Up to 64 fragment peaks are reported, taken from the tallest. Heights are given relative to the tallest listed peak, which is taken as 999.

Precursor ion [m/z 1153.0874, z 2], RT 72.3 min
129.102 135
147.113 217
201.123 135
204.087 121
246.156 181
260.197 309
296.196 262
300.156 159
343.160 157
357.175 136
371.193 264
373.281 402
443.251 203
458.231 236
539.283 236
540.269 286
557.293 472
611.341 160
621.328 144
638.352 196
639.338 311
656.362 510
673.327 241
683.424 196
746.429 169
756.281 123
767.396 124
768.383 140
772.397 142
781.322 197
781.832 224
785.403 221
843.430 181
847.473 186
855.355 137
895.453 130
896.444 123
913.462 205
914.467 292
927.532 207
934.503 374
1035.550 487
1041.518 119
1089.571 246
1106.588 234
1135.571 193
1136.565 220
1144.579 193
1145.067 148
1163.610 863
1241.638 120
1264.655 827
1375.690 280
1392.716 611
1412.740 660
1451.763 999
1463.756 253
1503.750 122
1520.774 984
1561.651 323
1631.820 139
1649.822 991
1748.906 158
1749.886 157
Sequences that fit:
1. VTIENVEGAQTGATSTC[+57.0215]NVILK | secure
Modified residues: carbamidomethylation on C17
Formula: C96H165N27O36S
Precursor mass error: -1.2 ppm
Order taken from the database: V1-T2, I3-E4, C17-V19
Fragment annotation:
129.102 135 y1-H2O+
147.113 217 y1+
201.123 135 b2+
204.087 121 none
246.156 181 none
260.197 309 y2+
296.196 262 b3-H2O+
300.156 159 none
343.160 157 int ENV
357.175 136 int IEN
371.193 264 none
373.281 402 y3+
443.251 203 b4+
458.231 236 none
539.283 236 b5-H2O+
540.269 286 b5-NH3+
557.293 472 b5+
611.341 160 none
621.328 144 none
638.352 196 b6-H2O+
639.338 311 b6-NH3+
656.362 510 b6+
673.327 241 none
683.424 196 none
746.429 169 y6+
756.281 123 none
767.396 124 b7-H2O+
768.383 140 b7-NH3+
772.397 142 none
781.322 197 none
781.832 224 none
785.403 221 b7+
843.430 181 none
847.473 186 y7+
855.355 137 none
895.453 130 b9-H2O+
896.444 123 b9-NH3+
913.462 205 b9+
914.467 292 none
927.532 207 none
934.503 374 y8+
1035.550 487 y9+
1041.518 119 b10+
1089.571 246 y10-NH3+
1106.588 234 y10+
1135.571 193 none
1136.565 220 none
1144.579 193 p-NH3++
1145.067 148 none
1163.610 863 y11+
1241.638 120 none
1264.655 827 y12+
1375.690 280 y13-NH3+
1392.716 611 y13+
1412.740 660 none
1451.763 999 none
1463.756 253 y14+
1503.750 122 y15-NH3+
1520.774 984 y15+
1561.651 323 none
1631.820 139 y16-H2O+
1649.822 991 y16+
1748.906 158 none
1749.886 157 none
Apparently also in the isolation window: VDSYGSM[+15.9949]VPINNVAAVNTPDAR, charge 2, m/z 1153.56; its peaks: 246.156 (y2+), 673.327 (y6+), 772.397 (y7+), 843.430 (y8+), 855.355 (b8+), 914.467 (y9+), 1451.763 (y14+)

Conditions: Peptides were produced with trypsin as the protease. Instrument: Orbitrap Exploris 480 (fragmentation by HCD).